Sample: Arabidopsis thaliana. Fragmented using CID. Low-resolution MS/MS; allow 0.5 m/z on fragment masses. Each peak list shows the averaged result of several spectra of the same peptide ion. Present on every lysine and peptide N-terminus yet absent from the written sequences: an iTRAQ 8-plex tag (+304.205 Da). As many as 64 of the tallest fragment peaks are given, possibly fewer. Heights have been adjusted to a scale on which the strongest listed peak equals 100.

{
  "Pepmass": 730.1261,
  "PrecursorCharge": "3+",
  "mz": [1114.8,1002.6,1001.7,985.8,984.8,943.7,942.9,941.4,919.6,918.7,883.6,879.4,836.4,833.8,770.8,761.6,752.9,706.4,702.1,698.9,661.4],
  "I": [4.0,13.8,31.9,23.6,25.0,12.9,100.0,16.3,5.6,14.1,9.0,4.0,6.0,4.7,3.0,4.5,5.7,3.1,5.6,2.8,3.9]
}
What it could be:
#1 VNQLIEIRPGIVTK (confidence 90%)
Theoretical neutral mass: 2187.3564 Da
Matched intensity: 25%
Bonds covered: 4 of 13
Fragment ions: 836.4: y12++; 918.7: y6; 919.6: y6 isotope; 1001.7: b6; 1002.6: b6 isotope; 1114.8: b7